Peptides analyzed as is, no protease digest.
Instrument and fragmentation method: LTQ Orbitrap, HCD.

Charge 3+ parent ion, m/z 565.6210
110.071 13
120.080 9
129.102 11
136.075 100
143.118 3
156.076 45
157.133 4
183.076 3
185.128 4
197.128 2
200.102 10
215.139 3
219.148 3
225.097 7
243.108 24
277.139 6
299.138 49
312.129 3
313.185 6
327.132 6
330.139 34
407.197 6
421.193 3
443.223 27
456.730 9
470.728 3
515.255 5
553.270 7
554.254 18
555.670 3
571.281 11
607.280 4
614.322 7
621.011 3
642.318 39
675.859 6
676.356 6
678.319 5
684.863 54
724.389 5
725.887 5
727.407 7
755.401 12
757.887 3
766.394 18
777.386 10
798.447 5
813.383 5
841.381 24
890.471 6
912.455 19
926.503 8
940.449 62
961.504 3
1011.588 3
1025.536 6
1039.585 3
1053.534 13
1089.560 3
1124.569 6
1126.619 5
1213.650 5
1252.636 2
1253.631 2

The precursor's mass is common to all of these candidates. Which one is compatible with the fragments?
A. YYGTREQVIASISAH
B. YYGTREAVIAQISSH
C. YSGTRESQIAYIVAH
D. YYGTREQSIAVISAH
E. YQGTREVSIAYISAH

Final answer: B, YYGTREAVIAQISSH.

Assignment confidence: almost certain, 99%
Peak assignments:
imm H	110.071
imm Y	136.075
y1	156.076
int. IA-CO	157.133
int. IA	185.128
int. AQ	200.102
y2-H2O	225.097
y2	243.108
y5-H2O 2+	277.139
a2	299.138
y3-H2O	312.129
int. IAQ	313.185
b2	327.132
y3	330.139
b7 2+	421.193
y4	443.223
b8 2+	470.728
y5-H2O	553.270
y5-NH3	554.254
y5	571.281
y6	642.318
y13-H2O 2+	675.859
y13-NH3 2+	676.356
y13 2+	684.863
y7	755.401
y14-NH3 2+	757.887
y14 2+	766.394
a7	813.383
b7	841.381
a8	912.455
b8	940.449
a9	1025.536
b9	1053.534
b10	1124.569
b11	1252.636
b11 iso1	1253.631